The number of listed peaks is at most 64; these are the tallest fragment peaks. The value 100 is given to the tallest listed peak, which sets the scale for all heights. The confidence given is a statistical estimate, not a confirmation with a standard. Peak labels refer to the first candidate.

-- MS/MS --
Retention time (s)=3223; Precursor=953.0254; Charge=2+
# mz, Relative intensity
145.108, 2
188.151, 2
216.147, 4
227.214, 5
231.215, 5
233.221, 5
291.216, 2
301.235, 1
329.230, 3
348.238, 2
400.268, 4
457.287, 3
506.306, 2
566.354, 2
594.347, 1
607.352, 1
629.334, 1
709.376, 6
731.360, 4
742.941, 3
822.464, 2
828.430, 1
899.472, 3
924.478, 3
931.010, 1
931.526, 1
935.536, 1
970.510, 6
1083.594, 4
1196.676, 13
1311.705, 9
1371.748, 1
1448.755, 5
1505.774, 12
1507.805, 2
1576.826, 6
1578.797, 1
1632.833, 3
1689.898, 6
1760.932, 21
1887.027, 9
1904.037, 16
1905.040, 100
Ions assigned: no ion series assigned
Peptide: unknown
Measured neutral mass: 1904.036 Da

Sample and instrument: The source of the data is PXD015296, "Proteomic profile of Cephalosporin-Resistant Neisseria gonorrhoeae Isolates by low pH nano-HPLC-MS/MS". Derived from Neisseria gonorrhoeae. Conditions of this sample: material: cells; medium: GC agar; time: 20 h growth; extract: whole-cell lysate, tryptic peptides; itraq channels: reference strain ATCC 49226 (114) and three cephalosporin-resistant clinical isolates (115, 116, 117). The enzyme used for digestion was trypsin. Note that the instrument was Q Exactive.